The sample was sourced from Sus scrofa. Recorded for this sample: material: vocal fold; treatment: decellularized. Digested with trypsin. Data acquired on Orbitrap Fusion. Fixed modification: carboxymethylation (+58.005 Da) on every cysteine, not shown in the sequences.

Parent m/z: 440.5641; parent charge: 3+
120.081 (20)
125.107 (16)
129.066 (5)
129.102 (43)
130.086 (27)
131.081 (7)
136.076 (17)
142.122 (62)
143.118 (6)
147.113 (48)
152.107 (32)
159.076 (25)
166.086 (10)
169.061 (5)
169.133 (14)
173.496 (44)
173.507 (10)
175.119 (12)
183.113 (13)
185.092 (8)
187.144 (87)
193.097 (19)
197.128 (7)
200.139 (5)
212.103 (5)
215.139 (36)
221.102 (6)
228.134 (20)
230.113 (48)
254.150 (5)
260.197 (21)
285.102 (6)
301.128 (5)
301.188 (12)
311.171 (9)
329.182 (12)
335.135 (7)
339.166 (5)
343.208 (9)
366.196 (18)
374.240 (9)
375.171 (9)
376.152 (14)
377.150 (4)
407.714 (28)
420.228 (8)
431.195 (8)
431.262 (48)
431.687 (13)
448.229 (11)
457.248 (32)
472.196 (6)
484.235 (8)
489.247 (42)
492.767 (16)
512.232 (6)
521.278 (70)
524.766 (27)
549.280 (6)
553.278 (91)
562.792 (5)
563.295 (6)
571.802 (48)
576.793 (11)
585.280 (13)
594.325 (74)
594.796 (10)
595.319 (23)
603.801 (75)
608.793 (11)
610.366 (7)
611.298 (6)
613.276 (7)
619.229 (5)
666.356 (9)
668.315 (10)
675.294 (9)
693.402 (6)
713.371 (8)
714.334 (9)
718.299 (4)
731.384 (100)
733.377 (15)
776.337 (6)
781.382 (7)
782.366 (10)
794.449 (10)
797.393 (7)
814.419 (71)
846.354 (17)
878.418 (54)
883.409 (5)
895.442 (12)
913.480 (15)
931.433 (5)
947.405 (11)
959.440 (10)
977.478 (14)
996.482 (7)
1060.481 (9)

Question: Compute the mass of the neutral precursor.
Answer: The m/z less the proton mass (1.00728), all multiplied by 3, is 1318.670 Da.

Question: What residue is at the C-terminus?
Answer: K, lysine.

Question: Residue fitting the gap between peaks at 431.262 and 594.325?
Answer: Measured gap 163.063 versus residue mass 163.063: a match to tyrosine (Y).

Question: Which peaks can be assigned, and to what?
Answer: 147.11 (y(1) +K), 260.20 (y(2) +L), 374.24 (y(3) +N), 431.26 (y(4) +G), 594.33 (y(5) +Y), 731.38 (y(6) +H), 366.20 (y(6)(2+)), 878.42 (y(7) +M[Oxidation]), 489.25 (y(8)(2+) +V), 524.77 (y(9)(2+) +A), 553.28 (y(10)(2+) +G), 603.80 (y(11)(2+) +T), 215.14 (b(2) +LT), 1060.48 (b(10)), 129.10 (y(1)-H2O), 130.09 (y(1)-NH3), 814.42 (y(7)-CH4SO), 457.25 (y(8)-CH4SO(2+)), 492.77 (y(9)-CH4SO(2+)), 521.28 (y(10)-CH4SO(2+)), 571.80 (y(11)-CH4SO(2+)), 594.80 (y(11)-H2O(2+)), 197.13 (b(2)-H2O), 254.15 (b(3)-H2O), 187.14 (a(2)), 129.07 (internal-GA), 131.08 (internal-TG-CO), 159.08 (internal-TG), 200.14 (internal-NL-CO), 212.10 (internal-TGA-H2O), 228.13 (internal-NL), 230.11 (internal-TGA), 285.10 (internal-M[Oxidation]H), 301.13 (internal-HY), 329.18 (internal-TGAV), 335.14 (internal-YGN), 375.17 (internal-GAVM[Oxidation]), 472.20 (internal-HYGN), 136.08 (imm Y)

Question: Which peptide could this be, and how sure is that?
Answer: LTGAVM[Oxidation]HYGNLK
Assignment confidence: secure, 99%
Competing matches: nothing close

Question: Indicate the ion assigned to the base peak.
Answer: The signal at m/z 731.384 corresponds to y(6), namely the last 6 residues (HYGNLK), charge 1+.

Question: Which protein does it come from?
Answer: Myosin-2 (MYH2, Q9TV63), residues 355 to 366; it is shared, with other genes numbering 5.

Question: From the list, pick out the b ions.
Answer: b2 and b10.